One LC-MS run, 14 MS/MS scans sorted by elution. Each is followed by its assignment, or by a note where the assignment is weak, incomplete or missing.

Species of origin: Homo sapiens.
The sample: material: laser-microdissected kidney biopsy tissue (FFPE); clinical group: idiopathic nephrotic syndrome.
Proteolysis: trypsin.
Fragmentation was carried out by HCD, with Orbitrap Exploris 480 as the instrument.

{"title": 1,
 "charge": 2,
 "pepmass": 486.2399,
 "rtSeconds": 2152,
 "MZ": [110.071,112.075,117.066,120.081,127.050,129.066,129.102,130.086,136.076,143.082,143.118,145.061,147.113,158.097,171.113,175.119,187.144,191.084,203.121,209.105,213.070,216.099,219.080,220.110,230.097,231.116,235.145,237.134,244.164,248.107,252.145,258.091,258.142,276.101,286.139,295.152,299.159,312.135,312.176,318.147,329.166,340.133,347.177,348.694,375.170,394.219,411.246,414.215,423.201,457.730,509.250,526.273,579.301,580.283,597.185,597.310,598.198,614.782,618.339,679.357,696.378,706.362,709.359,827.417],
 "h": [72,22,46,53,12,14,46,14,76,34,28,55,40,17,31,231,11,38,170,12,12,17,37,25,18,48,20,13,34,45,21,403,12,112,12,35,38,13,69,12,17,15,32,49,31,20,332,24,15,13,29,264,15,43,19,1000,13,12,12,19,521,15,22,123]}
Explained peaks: 110.071 -> imm H, 117.066 -> a2, 127.050 -> b2-H2O, 143.118 -> internal VA-CO, 145.061 -> b2, 171.113 -> internal VA, 175.119 -> y1, 191.084 -> internal SM-CO, 203.121 -> internal MV-CO, 219.080 -> internal SM, 231.116 -> internal MV, 237.134 -> internal VH, 248.107 -> a3, 258.091 -> b3-H2O, 276.101 -> b3, 286.139 -> internal VAD, 295.152 -> y2-NH3, 299.159 -> y5^2, 312.176 -> y2, 318.147 -> internal SMV, 347.177 -> a4, 348.694 -> y6^2, 375.170 -> b4, 394.219 -> y3-NH3, 411.246 -> y3, 414.215 -> y7^2, 423.201 -> internal ADVH, 457.730 -> y8^2, 509.250 -> y4-NH3, 526.273 -> y4, 579.301 -> y5-H2O, 580.283 -> y5-NH3, 597.310 -> y5, 679.357 -> y6-NH3, 696.378 -> y6, 827.417 -> y7
Hits:
  GSMVADVHR, probability 99%
Mods: none; Theoretical neutral mass: 970.4654 Da; Residues the ladder does not order: none

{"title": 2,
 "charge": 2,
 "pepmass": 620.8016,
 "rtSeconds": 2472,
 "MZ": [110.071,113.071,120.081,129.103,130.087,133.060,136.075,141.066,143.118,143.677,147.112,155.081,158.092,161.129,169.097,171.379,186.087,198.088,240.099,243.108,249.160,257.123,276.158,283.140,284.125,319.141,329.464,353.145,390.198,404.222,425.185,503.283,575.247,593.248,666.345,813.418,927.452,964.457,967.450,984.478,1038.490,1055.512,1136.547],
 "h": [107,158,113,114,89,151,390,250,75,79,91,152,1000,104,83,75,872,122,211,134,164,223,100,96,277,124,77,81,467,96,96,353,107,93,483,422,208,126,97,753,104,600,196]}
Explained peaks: nothing assigned
Hits: unassigned

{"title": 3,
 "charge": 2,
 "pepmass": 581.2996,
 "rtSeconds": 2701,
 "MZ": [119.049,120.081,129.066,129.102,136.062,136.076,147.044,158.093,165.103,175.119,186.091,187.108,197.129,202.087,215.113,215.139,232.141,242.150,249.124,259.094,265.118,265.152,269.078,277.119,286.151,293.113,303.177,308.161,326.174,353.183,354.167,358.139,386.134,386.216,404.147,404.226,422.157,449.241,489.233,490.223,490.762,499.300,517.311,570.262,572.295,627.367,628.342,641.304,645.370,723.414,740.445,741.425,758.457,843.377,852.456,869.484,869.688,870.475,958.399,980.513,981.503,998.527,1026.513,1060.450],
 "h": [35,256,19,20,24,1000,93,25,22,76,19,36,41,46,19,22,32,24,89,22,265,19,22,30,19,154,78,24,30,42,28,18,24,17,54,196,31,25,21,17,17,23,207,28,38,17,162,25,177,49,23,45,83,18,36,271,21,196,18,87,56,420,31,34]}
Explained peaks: nothing assigned
Hits: no peptide assigned

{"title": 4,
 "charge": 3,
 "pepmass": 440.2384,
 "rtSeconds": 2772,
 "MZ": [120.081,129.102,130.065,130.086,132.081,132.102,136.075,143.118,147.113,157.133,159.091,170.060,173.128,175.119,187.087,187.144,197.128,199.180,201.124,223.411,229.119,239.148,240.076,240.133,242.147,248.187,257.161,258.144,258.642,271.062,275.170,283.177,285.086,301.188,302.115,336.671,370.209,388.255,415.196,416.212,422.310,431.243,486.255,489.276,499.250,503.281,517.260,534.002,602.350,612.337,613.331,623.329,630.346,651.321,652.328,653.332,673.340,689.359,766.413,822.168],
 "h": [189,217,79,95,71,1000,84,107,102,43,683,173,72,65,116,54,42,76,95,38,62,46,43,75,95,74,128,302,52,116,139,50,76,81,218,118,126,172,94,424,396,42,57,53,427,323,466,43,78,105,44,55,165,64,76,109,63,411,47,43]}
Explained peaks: 129.102 -> y1-H2O, 130.086 -> y1-NH3, 147.113 -> y1, 159.091 -> imm W, 201.124 -> internal DI-CO, 229.119 -> internal DI, 242.147 -> internal IQ, 257.161 -> y2-H2O, 258.144 -> y2-NH3, 275.170 -> y2, 283.177 -> b3-H2O, 301.188 -> b3, 302.115 -> internal WD, 336.671 -> y5-NH3^2, 388.255 -> y3, 415.196 -> internal LWD, 416.212 -> b4, 486.255 -> y4-NH3, 499.250 -> b5-H2O, 503.281 -> y4, 517.260 -> b5, 602.350 -> a6, 612.337 -> b6-H2O, 630.346 -> b6, 689.359 -> y5
Hits:
  K(+14.02)SADTLWDIQK, probability 85%
Mods: methylation on K1; Theoretical neutral mass: 1317.6929 Da; Species: Homo sapiens; Residues the ladder does not order: K1-A3

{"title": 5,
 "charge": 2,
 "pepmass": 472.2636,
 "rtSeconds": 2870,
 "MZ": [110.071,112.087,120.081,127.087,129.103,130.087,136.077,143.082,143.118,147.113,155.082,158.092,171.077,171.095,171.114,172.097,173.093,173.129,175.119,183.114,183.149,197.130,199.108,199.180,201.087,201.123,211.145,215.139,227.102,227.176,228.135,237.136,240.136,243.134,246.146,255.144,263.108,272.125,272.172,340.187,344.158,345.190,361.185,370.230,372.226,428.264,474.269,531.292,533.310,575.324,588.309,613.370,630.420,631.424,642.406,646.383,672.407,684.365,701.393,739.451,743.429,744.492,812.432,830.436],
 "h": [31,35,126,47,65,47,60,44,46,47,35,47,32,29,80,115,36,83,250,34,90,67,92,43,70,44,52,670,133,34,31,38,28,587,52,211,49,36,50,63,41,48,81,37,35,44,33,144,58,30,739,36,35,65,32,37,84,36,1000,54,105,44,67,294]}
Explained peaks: 112.087 -> imm R-NH3, 143.118 -> internal LG-CO, 158.092 -> y1-NH3, 171.114 -> internal LG, 175.119 -> y1, 215.139 -> a2, 228.135 -> internal LGG, 243.134 -> b2, 344.158 -> y3-NH3, 361.185 -> y3, 474.269 -> y4, 531.292 -> y5, 588.309 -> y6, 684.365 -> y7-NH3, 701.393 -> y7, 812.432 -> y8-H2O, 830.436 -> y8
Hits:
  LELGGLGER, probability 99%
Mods: none; Theoretical neutral mass: 942.5134 Da; Residues the ladder does not order: G7-E8

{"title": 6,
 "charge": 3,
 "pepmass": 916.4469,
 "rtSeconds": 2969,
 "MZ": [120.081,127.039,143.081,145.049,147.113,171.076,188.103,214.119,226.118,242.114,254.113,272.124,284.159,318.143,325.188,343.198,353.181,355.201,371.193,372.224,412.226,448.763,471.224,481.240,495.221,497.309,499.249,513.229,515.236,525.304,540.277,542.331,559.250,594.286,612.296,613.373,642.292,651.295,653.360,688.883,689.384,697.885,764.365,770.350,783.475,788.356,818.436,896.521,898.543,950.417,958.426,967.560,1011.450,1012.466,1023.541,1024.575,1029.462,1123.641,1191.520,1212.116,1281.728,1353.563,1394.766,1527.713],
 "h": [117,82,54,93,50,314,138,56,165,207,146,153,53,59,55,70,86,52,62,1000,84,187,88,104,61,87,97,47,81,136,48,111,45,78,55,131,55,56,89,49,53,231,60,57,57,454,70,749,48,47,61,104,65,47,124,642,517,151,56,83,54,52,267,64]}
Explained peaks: nothing assigned
Hits: no reliable match

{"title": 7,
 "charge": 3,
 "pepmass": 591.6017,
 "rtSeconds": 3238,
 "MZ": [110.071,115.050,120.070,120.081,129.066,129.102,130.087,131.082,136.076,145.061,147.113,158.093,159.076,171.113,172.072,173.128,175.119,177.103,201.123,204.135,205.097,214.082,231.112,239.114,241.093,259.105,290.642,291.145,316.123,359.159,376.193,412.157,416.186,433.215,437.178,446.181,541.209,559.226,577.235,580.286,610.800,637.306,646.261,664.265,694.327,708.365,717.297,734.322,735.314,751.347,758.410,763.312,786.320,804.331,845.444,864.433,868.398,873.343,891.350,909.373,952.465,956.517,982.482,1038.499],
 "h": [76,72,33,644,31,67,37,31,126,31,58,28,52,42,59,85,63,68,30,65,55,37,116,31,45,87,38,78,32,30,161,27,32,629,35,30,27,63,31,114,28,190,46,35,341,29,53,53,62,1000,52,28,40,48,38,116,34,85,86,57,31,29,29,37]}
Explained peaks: 115.050 -> b2, 120.081 -> imm F, 131.082 -> internal SA-CO, 145.061 -> internal GS, 158.093 -> y1-NH3, 159.076 -> internal SA, 171.113 -> internal LG, 172.072 -> b3, 173.128 -> internal SL-CO, 175.119 -> y1, 177.103 -> internal GF-CO, 201.123 -> internal SL, 205.097 -> internal GF, 241.093 -> b4-H2O, 259.105 -> b4, 290.642 -> y6^2, 316.123 -> b5, 376.193 -> y4, 412.157 -> b7-H2O, 416.186 -> y5-NH3, 433.215 -> y5, 559.226 -> b8-H2O, 577.235 -> b8, 580.286 -> y6, 637.306 -> y7, 646.261 -> b9-H2O, 664.265 -> b9, 694.327 -> y8, 717.297 -> b10-H2O, 734.322 -> y9-NH3, 735.314 -> b10, 751.347 -> y9, 804.331 -> b11-H2O, 864.433 -> y10, 891.350 -> b12-H2O, 909.373 -> b12, 1038.499 -> y12
Hits:
  GGGSGGGFSASSLGGGFGGGSR, probability 99%
Mods: none; Theoretical neutral mass: 1771.7874 Da; Species: Homo sapiens; Residues the ladder does not order: G6-F8, G19-S21

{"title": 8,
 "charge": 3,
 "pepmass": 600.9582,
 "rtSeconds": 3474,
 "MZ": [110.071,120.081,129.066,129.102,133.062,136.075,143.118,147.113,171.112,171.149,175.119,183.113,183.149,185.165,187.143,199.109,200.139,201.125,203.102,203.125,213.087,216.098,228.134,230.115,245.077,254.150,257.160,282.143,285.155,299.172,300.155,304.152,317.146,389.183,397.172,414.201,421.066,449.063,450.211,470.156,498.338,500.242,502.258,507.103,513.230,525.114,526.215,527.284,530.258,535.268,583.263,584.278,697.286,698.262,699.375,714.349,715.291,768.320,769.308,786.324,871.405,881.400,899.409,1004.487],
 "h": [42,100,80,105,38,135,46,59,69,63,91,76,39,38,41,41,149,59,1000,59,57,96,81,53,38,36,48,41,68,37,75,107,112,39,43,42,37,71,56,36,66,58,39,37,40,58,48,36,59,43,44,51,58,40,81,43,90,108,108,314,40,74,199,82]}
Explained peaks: 129.066 -> internal AG, 143.118 -> internal VA-CO, 171.112 -> internal VA, 199.109 -> internal TP, 200.139 -> a2, 203.102 -> y2, 216.098 -> internal SQ, 228.134 -> b2, 230.115 -> internal QT, 245.077 -> internal DE, 282.143 -> b3-NH3, 285.155 -> internal VAGG, 299.172 -> b3, 300.155 -> internal DAL, 304.152 -> y3, 317.146 -> internal SQT, 397.172 -> b4-NH3, 414.201 -> b4, 526.215 -> b5-NH3, 697.286 -> b7-H2O, 698.262 -> b7-NH3, 714.349 -> y8-H2O, 715.291 -> b7, 768.320 -> b8-H2O, 769.308 -> b8-NH3, 786.324 -> b8, 881.400 -> b9-H2O, 899.409 -> b9
Hits:
  QVADEGDALVAGGVSQTPS, probability 90%
Mods: none; Theoretical neutral mass: 1799.8537 Da; Species: Homo sapiens; Residues the ladder does not order: Q1-V2, E5-D7, V10-Q16, P18-S19

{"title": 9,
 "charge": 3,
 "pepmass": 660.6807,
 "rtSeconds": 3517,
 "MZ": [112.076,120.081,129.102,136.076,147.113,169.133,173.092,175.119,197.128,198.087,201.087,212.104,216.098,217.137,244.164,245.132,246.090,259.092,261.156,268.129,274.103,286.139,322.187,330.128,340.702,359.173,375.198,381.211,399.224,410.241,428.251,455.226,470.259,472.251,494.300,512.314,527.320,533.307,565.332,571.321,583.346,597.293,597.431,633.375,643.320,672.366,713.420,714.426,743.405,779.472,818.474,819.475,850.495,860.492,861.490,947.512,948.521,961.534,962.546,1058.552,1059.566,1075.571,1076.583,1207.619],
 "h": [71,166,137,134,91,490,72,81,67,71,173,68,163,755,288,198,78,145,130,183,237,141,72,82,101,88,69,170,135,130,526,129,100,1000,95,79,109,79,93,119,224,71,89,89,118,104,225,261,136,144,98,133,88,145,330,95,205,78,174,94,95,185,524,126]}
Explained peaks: 129.102 -> y1-H2O, 147.113 -> y1, 261.156 -> y2, 268.129 -> b2-H2O, 286.139 -> b2, 330.128 -> internal AEE, 340.702 -> b6^2, 375.198 -> y3, 381.211 -> b3-H2O, 399.224 -> b3, 455.226 -> y4-NH3, 472.251 -> y4, 494.300 -> b4-H2O, 512.314 -> b4, 565.332 -> b5-H2O, 571.321 -> y5, 583.346 -> b5, 672.366 -> y6, 743.405 -> y7, 779.472 -> b7, 850.495 -> b8, 961.534 -> b9-H2O
Hits:
  EK(+27.99)LIAPVAEEEATVPNNK, probability 45%
  (+27.99)-EKLIAPVAEEEATVPNNK, probability 45%
The doubt is over which residue is modified.
Species: Homo sapiens

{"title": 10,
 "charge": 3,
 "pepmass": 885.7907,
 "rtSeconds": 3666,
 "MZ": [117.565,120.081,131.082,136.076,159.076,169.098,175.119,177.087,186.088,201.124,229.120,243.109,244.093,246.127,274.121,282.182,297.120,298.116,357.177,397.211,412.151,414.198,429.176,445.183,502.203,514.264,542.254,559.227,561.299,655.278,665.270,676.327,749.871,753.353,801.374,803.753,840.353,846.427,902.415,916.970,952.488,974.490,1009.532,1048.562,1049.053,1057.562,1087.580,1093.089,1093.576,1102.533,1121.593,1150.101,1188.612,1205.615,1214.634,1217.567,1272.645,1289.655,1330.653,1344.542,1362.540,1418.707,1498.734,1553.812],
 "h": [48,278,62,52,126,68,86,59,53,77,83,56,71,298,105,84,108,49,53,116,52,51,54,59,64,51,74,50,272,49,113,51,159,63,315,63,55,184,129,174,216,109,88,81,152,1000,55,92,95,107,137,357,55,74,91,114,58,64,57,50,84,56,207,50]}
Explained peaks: 131.082 -> internal GT-CO, 159.076 -> internal GT, 169.098 -> internal AP, 175.119 -> y1, 186.088 -> internal QG, 201.124 -> a2, 229.120 -> b2, 243.109 -> internal QGG, 244.093 -> internal DQ, 282.182 -> internal APL, 357.177 -> b3, 414.198 -> b4, 514.264 -> a6, 542.254 -> b6, 561.299 -> y5, 676.327 -> y6, 846.427 -> y8, 916.970 -> y17^2, 952.488 -> y18^2, 974.490 -> y9, 1048.562 -> y20-H2O^2, 1049.053 -> y20-NH3^2, 1057.562 -> y20^2, 1087.580 -> y10, 1093.089 -> y21^2, 1121.593 -> y22^2, 1150.101 -> y23^2, 1188.612 -> y11, 1205.615 -> y24-NH3^2, 1272.645 -> y12-NH3, 1289.655 -> y12, 1418.707 -> y13
Hits:
  LDQGGAPLAGTNK(+14.02)ETTIQGLDGLSER, probability 80%

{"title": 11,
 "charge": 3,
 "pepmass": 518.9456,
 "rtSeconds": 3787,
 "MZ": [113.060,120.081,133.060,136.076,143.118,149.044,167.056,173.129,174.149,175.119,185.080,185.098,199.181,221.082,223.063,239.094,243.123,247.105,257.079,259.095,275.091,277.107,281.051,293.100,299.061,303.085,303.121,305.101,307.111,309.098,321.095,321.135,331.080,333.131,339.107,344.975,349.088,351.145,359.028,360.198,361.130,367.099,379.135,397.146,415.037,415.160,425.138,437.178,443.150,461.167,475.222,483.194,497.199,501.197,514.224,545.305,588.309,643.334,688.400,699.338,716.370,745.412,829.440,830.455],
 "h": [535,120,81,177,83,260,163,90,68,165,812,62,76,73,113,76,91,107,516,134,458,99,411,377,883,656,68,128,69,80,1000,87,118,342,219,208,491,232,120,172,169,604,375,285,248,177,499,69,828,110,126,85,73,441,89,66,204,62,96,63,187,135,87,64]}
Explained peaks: 175.119 -> y1, 360.198 -> y3, 475.222 -> y4, 497.199 -> b5-NH3, 514.224 -> b5, 588.309 -> y5, 699.338 -> y6-NH3, 716.370 -> y6
Hits:
  VDNANVLLQIDNAR, probability 90%
Mods: none; Theoretical neutral mass: 1553.8162 Da; Species: Homo sapiens; Residues the ladder does not order: V1-N5, V6-L8, N12-A13

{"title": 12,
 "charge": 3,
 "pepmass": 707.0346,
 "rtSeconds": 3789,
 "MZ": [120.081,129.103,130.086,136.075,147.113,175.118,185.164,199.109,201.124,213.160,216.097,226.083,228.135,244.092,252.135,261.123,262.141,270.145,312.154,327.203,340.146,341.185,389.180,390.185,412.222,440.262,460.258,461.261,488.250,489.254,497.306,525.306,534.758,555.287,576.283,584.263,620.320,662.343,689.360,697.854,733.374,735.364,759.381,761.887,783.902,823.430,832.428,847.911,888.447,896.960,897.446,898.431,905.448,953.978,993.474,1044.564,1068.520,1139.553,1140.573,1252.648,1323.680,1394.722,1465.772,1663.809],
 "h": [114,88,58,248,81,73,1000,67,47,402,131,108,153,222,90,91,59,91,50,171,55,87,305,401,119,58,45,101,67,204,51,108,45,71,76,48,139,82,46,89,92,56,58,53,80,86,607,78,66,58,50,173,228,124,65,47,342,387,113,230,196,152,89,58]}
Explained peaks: 129.103 -> y1-H2O, 130.086 -> y1-NH3, 136.075 -> imm Y, 147.113 -> y1, 185.164 -> a2, 199.109 -> internal PT, 213.160 -> b2, 216.097 -> internal NE-CO, 226.083 -> internal NE-H2O, 228.135 -> internal IN, 244.092 -> internal NE, 252.135 -> internal PTA-H2O, 262.141 -> y2, 270.145 -> internal PTA, 327.203 -> b3, 341.185 -> internal PTAA, 412.222 -> internal PTAAA, 525.306 -> internal PTAAAL, 534.758 -> y9^2, 620.320 -> y5, 662.343 -> y12^2, 689.360 -> y13-NH3^2, 697.854 -> y13^2, 733.374 -> y14^2, 735.364 -> y6, 783.902 -> y15^2, 823.430 -> y16-H2O^2, 832.428 -> y16^2, 888.447 -> y8-NH3, 896.960 -> y17^2, 905.448 -> y8, 953.978 -> y18^2, 1068.520 -> y9, 1139.553 -> y10, 1252.648 -> y11, 1323.680 -> y12, 1394.722 -> y13, 1465.772 -> y14
Hits:
  VINEPTAAALAYGLDK(+14.02)SEDK, probability 60%
  VINEPTAAALAYGLDKSE(+14.02)DK, probability 30%
The doubt is over which residue is modified.
Species: Homo sapiens

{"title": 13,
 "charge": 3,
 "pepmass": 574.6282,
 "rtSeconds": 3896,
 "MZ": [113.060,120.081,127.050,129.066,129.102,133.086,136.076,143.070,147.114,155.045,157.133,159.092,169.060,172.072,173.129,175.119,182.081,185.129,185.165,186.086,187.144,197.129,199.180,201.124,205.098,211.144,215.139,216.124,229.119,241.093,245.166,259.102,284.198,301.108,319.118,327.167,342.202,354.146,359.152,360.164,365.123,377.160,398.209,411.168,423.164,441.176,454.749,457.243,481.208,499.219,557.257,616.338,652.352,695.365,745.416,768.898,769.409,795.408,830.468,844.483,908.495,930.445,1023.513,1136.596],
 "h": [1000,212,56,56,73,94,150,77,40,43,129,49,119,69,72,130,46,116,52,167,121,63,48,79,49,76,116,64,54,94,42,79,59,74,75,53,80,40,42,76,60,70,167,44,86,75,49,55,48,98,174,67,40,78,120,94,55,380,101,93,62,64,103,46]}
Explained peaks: 120.081 -> imm F, 169.060 -> b2-NH3, 175.119 -> y1, 186.086 -> b2, 695.365 -> y12^2, 745.416 -> y6, 768.898 -> y13^2, 844.483 -> y7
Hits:
  GQFSTDELVAEVEK(+14.02)R, probability 20%
  GQFSTDELVAEVE(+14.02)KR, probability 10%
  GQFSTDELVAE(+14.02)VEKR, probability 10%
The doubt is over which residue is modified.

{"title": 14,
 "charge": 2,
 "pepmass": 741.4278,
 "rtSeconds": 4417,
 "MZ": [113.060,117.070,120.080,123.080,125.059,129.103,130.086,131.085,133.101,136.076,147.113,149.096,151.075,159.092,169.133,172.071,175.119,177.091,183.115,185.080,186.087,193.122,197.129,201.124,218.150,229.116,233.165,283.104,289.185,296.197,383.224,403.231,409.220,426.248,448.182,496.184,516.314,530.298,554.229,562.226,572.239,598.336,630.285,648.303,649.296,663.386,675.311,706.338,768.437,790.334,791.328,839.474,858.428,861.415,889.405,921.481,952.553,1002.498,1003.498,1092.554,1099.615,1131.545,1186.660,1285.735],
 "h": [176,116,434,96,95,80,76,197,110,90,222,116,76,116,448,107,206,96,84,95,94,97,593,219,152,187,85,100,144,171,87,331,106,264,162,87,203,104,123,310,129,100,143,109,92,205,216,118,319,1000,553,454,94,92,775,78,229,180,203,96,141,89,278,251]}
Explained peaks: 120.080 -> imm F, 169.133 -> a2, 175.119 -> y1, 197.129 -> b2, 296.197 -> b3, 409.220 -> y4-NH3, 426.248 -> y4, 530.298 -> b5, 598.336 -> y6, 768.437 -> y8, 839.474 -> y9, 952.553 -> y10, 1186.660 -> y12, 1285.735 -> y13
Hits:
  PVVSFIAGLTAPPGR, probability 99%
Mods: none; Theoretical neutral mass: 1480.8402 Da; Species: Homo sapiens; Residues the ladder does not order: P1-V2, S4-F5, G8-L9, T10-A11, P12-G14